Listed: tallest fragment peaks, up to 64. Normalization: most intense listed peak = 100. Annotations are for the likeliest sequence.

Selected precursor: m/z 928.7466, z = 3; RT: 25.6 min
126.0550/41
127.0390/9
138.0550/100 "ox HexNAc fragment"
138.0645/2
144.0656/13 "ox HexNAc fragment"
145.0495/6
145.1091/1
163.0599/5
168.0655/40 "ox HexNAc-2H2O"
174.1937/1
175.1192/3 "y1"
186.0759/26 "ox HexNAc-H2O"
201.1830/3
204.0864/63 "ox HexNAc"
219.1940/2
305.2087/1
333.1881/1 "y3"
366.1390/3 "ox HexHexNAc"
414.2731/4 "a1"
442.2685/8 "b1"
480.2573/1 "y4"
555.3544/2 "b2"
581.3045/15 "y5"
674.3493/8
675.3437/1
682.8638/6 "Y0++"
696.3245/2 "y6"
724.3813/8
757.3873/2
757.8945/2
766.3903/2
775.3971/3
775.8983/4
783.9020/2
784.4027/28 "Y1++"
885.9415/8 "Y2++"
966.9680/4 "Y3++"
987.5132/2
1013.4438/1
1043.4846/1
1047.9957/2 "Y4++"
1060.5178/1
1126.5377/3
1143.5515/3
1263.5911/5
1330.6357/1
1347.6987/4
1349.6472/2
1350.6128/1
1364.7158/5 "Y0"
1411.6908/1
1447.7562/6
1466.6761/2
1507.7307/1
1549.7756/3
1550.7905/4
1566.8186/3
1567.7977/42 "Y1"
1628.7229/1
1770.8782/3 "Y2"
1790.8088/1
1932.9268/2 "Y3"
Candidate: (itraq8)-HLN(HexNAc3Hex5)DTFSAR, highly likely, 90%
Mods: an iTRAQ 8-plex tag on the N-terminus and an N-glycan of composition HexNAc3Hex5 on N3 | Chemical formula: C106[13C]7H182N21[15N]O58 | Precursor mass error: +0.2 ppm | Share of listed intensity explained: 72% | Bonds covered: 7 of 8 | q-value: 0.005 | Residues the ladder does not order: S7-A8

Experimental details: Material from Bos taurus was analysed. The sample: material: serum; extract: abundant protein depletion (ProteoMiner), tryptic peptides. For digestion, trypsin was used. Acquisition: HCD on LTQ Orbitrap.